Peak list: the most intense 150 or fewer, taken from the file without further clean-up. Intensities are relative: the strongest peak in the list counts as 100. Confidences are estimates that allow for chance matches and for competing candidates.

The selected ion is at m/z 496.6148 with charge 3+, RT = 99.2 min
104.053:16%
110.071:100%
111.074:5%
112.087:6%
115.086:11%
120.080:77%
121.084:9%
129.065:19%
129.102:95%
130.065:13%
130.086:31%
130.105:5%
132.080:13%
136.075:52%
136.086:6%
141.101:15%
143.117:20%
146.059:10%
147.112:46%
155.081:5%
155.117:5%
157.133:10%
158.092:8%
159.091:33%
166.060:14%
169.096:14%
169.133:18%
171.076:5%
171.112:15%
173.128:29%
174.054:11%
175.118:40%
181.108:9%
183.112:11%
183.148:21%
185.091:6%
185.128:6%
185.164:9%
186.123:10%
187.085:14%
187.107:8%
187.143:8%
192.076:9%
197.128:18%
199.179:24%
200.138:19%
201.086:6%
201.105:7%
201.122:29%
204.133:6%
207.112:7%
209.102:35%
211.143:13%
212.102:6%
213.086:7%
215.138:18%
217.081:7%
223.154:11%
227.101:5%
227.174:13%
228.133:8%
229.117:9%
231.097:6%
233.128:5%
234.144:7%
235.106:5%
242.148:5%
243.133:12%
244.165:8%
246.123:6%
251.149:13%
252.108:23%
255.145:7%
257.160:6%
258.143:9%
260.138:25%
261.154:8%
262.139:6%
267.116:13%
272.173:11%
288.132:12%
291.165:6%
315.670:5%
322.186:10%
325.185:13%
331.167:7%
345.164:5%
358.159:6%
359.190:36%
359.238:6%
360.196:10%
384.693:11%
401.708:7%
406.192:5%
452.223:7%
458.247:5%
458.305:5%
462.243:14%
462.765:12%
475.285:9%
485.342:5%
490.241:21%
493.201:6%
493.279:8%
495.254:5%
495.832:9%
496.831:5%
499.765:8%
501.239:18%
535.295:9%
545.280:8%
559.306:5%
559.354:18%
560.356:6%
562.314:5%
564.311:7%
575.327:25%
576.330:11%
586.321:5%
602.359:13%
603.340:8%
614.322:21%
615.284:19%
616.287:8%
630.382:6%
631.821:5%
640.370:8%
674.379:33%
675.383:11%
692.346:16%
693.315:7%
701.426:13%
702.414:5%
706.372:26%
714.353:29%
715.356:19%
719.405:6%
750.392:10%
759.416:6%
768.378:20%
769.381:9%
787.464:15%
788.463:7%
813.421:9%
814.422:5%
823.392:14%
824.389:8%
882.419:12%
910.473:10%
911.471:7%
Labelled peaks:
y1+: 175.12
y3+: 359.24
y4+: 458.31
y5+: 559.35
y6+: 674.38
y7+: 787.46
y8++: 462.77
y11++: 640.37
b2+: 209.10
b3+: 322.19
b5+: 564.31
y1-NH3+: 158.09
a2+: 181.11
H immonium: 110.07
R-NH3 immonium: 112.09
H immonium M+1: 111.07
y5+ M+1: 560.36
y6+ M+1: 675.38
y7+ M+1: 788.46
Putative peptide: AHLLEHLDTVALR
Reliability: confident
Mods: none; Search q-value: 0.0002; Protein's organism: Sparus aurata; Order not shown by the fragments: A1-H2, L4-E5, A11-L12

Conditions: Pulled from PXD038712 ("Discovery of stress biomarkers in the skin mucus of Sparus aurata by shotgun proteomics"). Species: Sparus aurata. Sample details: material: skin mucus; treatment: hypoxia. The digest was prepared with trypsin. MS used: Q Exactive.